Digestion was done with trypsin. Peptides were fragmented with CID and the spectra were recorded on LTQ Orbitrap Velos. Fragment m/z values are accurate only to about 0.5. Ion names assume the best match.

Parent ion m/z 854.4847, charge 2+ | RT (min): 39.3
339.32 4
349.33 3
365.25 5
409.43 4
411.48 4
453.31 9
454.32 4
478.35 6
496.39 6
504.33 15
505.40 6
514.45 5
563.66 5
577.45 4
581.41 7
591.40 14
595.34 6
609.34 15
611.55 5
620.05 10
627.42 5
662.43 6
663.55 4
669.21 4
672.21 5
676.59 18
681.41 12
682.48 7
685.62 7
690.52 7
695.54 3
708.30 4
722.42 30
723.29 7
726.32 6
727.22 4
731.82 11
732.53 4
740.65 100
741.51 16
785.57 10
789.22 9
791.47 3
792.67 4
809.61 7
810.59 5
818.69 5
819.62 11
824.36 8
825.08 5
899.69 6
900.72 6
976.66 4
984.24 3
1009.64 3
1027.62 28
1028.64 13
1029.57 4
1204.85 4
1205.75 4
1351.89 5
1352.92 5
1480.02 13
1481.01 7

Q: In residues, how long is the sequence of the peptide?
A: 16 amino acid residues.

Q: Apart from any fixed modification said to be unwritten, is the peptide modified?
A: Modifications to report: none.

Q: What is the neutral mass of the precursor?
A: 1706.955 Da; that is (m/z − 1.00728) times 2.

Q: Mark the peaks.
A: 681.41 = y7; 809.61 = y8; 1204.85 = y12; 504.33 = b4; 785.57 = b7; 899.69 = b8; 1027.62 = b9; 591.40 = b11(2+); 620.05 = b12(2+); 1351.89 = b13; 676.59 = b13(2+); 1480.02 = b14; 740.65 = b14(2+); 789.22 = b15(2+); 453.31 = y4-NH3; 791.47 = y8-H2O; 349.33 = b3-H2O; 1009.64 = b9-H2O; 505.40 = b4 M+1; 810.59 = y8 M+1; 1028.64 = b9 M+1; 1205.75 = y12 M+1; 1352.92 = b13 M+1; 1481.01 = b14 M+1

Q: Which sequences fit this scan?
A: RPLHPALNQPGGLQPL
Probability correct: 0.99

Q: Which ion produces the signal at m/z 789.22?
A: m/z 789.22 = b15(2+); the first 15 residues (RPLHPALNQPGGLQP), charge 2+.